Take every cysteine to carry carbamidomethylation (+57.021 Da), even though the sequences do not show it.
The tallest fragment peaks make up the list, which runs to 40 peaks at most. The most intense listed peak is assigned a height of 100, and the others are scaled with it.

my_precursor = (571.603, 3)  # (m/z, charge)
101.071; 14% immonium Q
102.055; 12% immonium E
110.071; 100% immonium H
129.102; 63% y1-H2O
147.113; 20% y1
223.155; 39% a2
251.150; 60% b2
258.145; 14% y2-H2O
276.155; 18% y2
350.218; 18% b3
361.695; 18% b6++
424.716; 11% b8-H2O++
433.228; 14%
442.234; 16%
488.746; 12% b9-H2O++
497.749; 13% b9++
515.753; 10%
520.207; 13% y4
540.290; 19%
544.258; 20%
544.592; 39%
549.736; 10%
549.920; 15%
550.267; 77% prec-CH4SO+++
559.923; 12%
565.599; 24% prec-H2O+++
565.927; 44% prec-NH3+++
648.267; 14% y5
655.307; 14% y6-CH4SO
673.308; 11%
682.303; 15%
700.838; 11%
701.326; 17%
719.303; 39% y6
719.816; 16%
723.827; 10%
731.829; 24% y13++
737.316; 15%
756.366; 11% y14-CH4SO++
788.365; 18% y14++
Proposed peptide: HLVKEDGSQAQM(+15.99)D(-18.01)EK, fair

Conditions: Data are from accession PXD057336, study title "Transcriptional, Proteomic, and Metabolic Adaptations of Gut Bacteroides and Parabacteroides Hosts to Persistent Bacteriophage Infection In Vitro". Proteolytic enzyme: trypsin. The spectra come from Orbitrap Exploris 480, and fragmentation was by HCD.